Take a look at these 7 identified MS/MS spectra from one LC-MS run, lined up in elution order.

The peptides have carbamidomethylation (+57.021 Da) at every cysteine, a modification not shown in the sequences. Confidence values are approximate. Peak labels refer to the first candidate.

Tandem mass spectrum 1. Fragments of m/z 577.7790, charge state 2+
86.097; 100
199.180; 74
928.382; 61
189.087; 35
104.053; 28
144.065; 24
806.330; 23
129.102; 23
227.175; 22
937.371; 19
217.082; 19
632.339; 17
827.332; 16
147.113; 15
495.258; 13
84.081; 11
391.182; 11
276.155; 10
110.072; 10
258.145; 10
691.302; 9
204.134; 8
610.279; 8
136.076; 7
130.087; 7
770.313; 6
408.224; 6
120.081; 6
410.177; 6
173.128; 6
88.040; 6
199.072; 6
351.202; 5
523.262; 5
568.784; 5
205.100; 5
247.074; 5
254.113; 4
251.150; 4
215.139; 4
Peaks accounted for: 84.08 is immonium K-NH3, 86.10 is immonium L/I, 88.04 is immonium D, 120.08 is immonium F, 129.10 is y1-H2O+, 130.09 is y1-NH3+, 147.11 is y1+, 199.18 is a2+, 204.13 is y2+, 215.14 is internal-IT, 227.18 is b2+, 351.20 is y3+, 408.22 is y4+, 495.26 is y5+, 610.28 is y6+, 770.31 is y7+, 827.33 is y8+, 928.38 is y9+
ID: LITGCDSGFGK [almost certain]
PTMs: only the fixed ones; Theoretical neutral mass: 1153.5438 Da; Source protein: 11-beta-hydroxysteroid dehydrogenase type 2 (HSD11B2, P80365); Organism: Homo sapiens

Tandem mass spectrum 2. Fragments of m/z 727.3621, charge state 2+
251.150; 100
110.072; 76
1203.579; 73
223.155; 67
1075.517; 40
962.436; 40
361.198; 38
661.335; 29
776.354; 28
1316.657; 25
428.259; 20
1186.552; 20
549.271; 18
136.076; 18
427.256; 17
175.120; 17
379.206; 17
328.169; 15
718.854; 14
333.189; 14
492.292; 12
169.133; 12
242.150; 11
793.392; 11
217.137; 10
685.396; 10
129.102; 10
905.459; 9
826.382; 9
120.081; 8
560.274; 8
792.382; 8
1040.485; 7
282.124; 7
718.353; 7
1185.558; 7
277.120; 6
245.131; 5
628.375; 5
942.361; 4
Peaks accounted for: 110.07 is immonium H, 175.12 is y1+, 223.16 is a2+, 242.15 is internal-LQ, 251.15 is b2+, 361.20 is b3-H2O+, 379.21 is b3+, 492.29 is b4+, 560.27 is y5+, 661.34 is y6+, 718.35 is parent-H2O++, 718.85 is parent-NH3++, 776.35 is y7+, 793.39 is b6+, 962.44 is y8+, 1075.52 is y9+, 1185.56 is y10-H2O+, 1186.55 is y10-NH3+, 1203.58 is y10+, 1316.66 is y11+
ID: HLQLWDTAGQER [almost certain]
PTMs: none; Theoretical neutral mass: 1452.7110 Da

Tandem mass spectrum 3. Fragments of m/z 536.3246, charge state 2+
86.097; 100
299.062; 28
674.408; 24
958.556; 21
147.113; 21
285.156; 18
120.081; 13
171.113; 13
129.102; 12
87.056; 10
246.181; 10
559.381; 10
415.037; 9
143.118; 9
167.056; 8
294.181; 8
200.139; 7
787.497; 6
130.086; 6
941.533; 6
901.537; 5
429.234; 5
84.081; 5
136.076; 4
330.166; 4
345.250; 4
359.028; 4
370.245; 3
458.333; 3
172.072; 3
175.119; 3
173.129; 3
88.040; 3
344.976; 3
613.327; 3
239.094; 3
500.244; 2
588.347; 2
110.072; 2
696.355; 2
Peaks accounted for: 84.08 is immonium K-NH3, 86.10 is immonium L/I, 87.06 is immonium N, 129.10 is y1-H2O+, 130.09 is y1-NH3+, 143.12 is a2+, 147.11 is y1+, 171.11 is b2+, 172.07 is internal-GN, 246.18 is y2+, 285.16 is b3+, 330.17 is internal-LN[Deamidated]T, 345.25 is y3+, 429.23 is internal-N[Deamidated]TLV, 458.33 is y4+, 559.38 is y5+, 674.41 is y6+, 787.50 is y7+, 901.54 is y8+, 941.53 is y9-NH3+, 958.56 is y9+
ID: IGNLN[Deamidated]TLVVK [almost certain]
PTMs: deamidation on N5; Theoretical neutral mass: 1070.6336 Da

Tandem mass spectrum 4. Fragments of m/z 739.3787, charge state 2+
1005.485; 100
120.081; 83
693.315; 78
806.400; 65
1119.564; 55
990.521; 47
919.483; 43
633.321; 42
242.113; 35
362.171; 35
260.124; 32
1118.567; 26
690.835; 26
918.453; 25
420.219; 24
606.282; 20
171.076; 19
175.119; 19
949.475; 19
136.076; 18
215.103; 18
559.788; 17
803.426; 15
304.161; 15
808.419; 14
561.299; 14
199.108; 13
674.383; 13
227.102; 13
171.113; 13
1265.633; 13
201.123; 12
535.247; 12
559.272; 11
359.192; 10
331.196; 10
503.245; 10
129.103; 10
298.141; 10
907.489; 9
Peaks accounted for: 171.08 is b2-H2O+, 171.11 is internal-AV, 175.12 is y1+, 201.12 is internal-LS, 242.11 is b3-H2O+, 260.12 is b3+, 331.20 is a4+, 359.19 is b4+, 420.22 is y4+, 535.25 is y5+, 559.27 is b6+, 606.28 is y6+, 693.32 is y7+, 806.40 is y8+, 919.48 is y9+, 990.52 is y10+, 1119.56 is y11+
ID: TSAVEALLSADSASR [almost certain]
PTMs: none; Theoretical neutral mass: 1476.7420 Da; Source protein: Ubiquitin carboxyl-terminal hydrolase 5 (USP5, P45974); Organism: Homo sapiens

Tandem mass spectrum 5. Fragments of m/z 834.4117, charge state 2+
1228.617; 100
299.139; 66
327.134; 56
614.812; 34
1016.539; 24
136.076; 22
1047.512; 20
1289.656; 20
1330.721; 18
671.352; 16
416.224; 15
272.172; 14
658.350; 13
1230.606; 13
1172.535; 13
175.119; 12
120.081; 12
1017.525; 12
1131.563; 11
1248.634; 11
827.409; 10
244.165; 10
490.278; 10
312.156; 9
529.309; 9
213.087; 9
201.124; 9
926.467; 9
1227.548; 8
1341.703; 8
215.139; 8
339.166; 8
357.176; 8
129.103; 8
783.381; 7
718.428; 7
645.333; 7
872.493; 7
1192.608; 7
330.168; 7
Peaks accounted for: 136.08 is immonium Y, 175.12 is y1+, 213.09 is internal-PD, 215.14 is internal-TI, 299.14 is a2+, 327.13 is b2+, 416.22 is y4+, 529.31 is y5+, 614.81 is y12++, 658.35 is y6+, 671.35 is y13++, 872.49 is y8+, 1016.54 is y10+, 1131.56 is y11+, 1228.62 is y12+, 1341.70 is y13+
ID: YYLPDGSTIEIGPSR [highly likely]
PTMs: none; Theoretical neutral mass: 1666.8203 Da; Source protein: Alpha-centractin (ACTR1A, P61163); Organism: Homo sapiens

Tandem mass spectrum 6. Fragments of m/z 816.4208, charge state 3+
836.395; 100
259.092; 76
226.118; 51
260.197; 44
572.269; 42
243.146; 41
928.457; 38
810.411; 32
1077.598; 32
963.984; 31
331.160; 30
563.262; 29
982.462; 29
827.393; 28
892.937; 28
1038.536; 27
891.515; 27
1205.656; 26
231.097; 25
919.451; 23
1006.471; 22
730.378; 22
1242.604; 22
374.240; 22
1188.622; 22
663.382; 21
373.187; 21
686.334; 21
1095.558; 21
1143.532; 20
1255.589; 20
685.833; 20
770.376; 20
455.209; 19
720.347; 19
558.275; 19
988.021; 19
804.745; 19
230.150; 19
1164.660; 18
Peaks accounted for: 230.15 is internal-TK, 231.10 is a2+, 243.15 is internal-NK, 259.09 is b2+, 260.20 is y2+, 374.24 is y3+, 455.21 is b4-H2O+, 563.26 is b9-H2O++, 572.27 is b9++, 663.38 is y6+, 685.83 is b11++, 686.33 is b11++ 13C, 720.35 is b12-H2O++, 730.38 is b6-H2O+, 770.38 is b13-NH3++, 810.41 is parent-H2O+++, 827.39 is b14-H2O++, 836.40 is b14++, 892.94 is b15++, 919.45 is b16-H2O++, 928.46 is b16++, 963.98 is b17++, 988.02 is y17++, 1006.47 is b8+, 1038.54 is y18++, 1077.60 is y10+, 1143.53 is b9+, 1188.62 is y11-NH3+, 1205.66 is y11+, 1242.60 is b10+
ID: EEITKFEEHVQSVDIAAFNKI [almost certain]
PTMs: none; Theoretical neutral mass: 2446.2380 Da; Source protein: Elongation factor 1-delta (EEF1D, P29692); Organism: Homo sapiens

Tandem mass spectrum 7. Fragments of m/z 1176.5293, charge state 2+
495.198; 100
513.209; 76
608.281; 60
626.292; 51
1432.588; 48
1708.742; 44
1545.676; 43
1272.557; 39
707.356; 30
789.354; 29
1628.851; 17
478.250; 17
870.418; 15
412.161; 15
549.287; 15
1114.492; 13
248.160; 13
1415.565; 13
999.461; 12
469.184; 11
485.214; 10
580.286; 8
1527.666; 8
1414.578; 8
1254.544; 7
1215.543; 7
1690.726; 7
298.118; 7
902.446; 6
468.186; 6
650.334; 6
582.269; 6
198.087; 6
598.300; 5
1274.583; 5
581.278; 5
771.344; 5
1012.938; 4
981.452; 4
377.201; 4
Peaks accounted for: 248.16 is y2+, 298.12 is b2-NH3+, 377.20 is y3+, 412.16 is b3-NH3+, 478.25 is y4+, 513.21 is b4-NH3+, 549.29 is y5+, 626.29 is b5-NH3+, 650.33 is y6+, 707.36 is y7+, 789.35 is b6-NH3+, 870.42 is y8+, 902.45 is b7-NH3+, 981.45 is y9-H2O+, 999.46 is y9+, 1114.49 is y10+, 1215.54 is y11+, 1254.54 is y12-H2O+, 1272.56 is y12+, 1414.58 is y13-H2O+, 1415.57 is y13-NH3+, 1432.59 is y13+, 1527.67 is y14-H2O+, 1545.68 is y14+, 1690.73 is y15-H2O+, 1708.74 is y15+
ID: QWNTLYLCGTDEYGTATETK as its M+1 isotope [highly likely]
PTMs: only the fixed ones; Theoretical neutral mass: 2350.0423 Da; Source protein: Methionine--tRNA ligase, cytoplasmic (MARS1, P56192); Organism: Homo sapiens

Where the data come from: Biological source: Homo sapiens. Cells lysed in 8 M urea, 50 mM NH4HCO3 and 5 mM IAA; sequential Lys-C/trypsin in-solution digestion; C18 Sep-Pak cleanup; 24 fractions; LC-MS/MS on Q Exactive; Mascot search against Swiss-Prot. Experimental condition: run type: fraction series; strain: Hep3B; material: cells; health: hepatocellular carcinoma; method: Q Exactive, data-dependent LC-MS/MS; fraction: fraction 6. The technique used to fragment the peptides was HCD.